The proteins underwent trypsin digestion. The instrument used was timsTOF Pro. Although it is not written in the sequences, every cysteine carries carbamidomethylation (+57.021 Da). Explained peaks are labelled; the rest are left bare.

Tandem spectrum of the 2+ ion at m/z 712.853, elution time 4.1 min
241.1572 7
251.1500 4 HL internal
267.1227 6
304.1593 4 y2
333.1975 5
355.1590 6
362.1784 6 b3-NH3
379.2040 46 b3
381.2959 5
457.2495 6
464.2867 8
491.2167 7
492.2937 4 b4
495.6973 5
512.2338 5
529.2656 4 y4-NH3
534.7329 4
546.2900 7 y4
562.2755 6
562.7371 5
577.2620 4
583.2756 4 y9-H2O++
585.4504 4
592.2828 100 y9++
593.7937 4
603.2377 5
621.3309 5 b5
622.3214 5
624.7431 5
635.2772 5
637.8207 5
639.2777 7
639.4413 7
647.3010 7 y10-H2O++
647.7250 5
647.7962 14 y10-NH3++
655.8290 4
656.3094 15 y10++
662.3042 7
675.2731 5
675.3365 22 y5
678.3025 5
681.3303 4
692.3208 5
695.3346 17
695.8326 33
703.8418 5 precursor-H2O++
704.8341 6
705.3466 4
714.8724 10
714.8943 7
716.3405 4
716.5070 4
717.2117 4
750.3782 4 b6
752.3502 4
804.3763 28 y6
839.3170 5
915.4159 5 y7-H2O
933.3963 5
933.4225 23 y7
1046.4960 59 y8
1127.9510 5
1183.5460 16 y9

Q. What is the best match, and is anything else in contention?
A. LQHLEEENKER, 99%

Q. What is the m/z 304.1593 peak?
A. m/z 304.1593 represents y2, namely the last 2 residues (ER), charge 1+.

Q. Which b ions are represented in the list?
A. b3, b4, b5 and b6.

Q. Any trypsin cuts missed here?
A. The count is 1, after K9.